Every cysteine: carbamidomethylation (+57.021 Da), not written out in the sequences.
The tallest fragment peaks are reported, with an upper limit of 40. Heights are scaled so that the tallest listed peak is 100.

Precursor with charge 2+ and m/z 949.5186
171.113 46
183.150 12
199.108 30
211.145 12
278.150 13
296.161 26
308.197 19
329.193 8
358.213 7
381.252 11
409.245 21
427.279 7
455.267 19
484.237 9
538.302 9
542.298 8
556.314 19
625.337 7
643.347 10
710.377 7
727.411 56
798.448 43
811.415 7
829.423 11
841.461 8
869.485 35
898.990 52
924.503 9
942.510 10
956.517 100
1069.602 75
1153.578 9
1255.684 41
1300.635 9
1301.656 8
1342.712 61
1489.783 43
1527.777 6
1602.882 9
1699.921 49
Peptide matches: {"TPPIFSWLSAAPTSLGPR": 0.99}
Chemical formula: C89H136N22O24
Calculated mass: 1897.0098 Da
Error: +6.8 ppm
Protein: Myeloid cell surface antigen CD33 (CD33, P20138)
Observed mass: 1897.023 Da
Assignments:
  171.113 a2
  183.150 internal PI-CO
  199.108 b2
  211.145 internal PI
  278.150 b3-H2O
  296.161 b3
  308.197 internal PPI
  329.193 y3
  358.213 internal PIF
  381.252 a4
  409.245 b4
  455.267 internal PPIF
  538.302 b5-H2O
  542.298 internal PPIFS
  556.314 b5
  625.337 b6-H2O
  643.347 b6
  727.411 y7
  798.448 y8
  811.415 b7-H2O
  829.423 b7
  841.461 y16-H2O 2+
  869.485 y9
  898.990 y17 2+
  924.503 b8-H2O
  942.510 b8
  956.517 y10
  1069.602 y11
  1255.684 y12
  1342.712 y13
  1489.783 y14
  1699.921 y16

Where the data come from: Organism of origin: Homo sapiens. Fragmentation = HCD.